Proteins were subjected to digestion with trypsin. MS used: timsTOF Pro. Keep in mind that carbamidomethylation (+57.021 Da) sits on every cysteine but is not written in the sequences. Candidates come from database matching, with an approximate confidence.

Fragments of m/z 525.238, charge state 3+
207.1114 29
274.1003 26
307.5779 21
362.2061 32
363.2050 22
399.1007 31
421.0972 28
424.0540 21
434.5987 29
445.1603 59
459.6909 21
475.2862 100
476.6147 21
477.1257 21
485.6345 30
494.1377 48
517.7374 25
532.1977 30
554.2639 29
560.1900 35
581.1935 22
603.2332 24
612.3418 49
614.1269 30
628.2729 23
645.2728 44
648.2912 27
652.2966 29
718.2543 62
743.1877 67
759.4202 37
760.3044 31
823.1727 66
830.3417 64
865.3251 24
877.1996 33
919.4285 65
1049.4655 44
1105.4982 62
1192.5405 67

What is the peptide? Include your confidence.
SFFSADCFHLSQK
How sure: 99%

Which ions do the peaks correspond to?
  207.1114 a_2
  274.1003 SAD internal
  362.2061 y_3
  445.1603 CFH internal
  475.2862 y_4
  517.7374 y_8^2+
  560.1900 DCFH internal
  612.3418 y_5
  759.4202 y_6
  919.4285 y_7
  1105.4982 y_9
  1192.5405 y_10